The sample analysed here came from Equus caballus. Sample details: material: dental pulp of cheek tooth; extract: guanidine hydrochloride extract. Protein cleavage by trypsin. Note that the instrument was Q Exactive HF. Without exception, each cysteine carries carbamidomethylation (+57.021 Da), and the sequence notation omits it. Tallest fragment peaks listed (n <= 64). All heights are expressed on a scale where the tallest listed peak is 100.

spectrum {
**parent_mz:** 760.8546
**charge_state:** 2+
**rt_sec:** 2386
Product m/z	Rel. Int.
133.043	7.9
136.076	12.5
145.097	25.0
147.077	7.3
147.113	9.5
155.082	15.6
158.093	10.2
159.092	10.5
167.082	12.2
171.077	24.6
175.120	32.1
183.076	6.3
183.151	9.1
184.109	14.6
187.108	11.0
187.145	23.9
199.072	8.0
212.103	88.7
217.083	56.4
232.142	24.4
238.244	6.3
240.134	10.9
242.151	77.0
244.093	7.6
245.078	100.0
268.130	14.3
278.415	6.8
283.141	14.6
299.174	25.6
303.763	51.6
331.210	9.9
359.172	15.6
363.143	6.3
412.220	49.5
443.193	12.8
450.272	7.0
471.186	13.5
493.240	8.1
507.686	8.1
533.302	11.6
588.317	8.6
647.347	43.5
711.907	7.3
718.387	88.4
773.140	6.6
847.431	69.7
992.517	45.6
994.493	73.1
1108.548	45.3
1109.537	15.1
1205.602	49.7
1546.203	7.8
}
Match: DEAPNFEANTTVGR (confident, 99%)
Precursor error: +2.9 ppm | From protein: Peroxiredoxin-6 (PRDX6, F7AXI9) | Location: 9-22 | Taxon: Equus caballus | Measured neutral mass: 1519.695 Da | Peptide ends: one end was not made by the enzyme | Order not shown by the fragments: D1-E2
Labelled peaks:
158.093 → y1-17
175.120 → y1
184.109 → internal PN-28
212.103 → internal PN
217.083 → a2
232.142 → y2
245.078 → b2
283.141 → internal APN
331.210 → y3
359.172 → internal PNF
533.302 → y5
647.347 → y6
718.387 → y7
847.431 → y8
994.493 → y9
1108.548 → y10
1205.602 → y11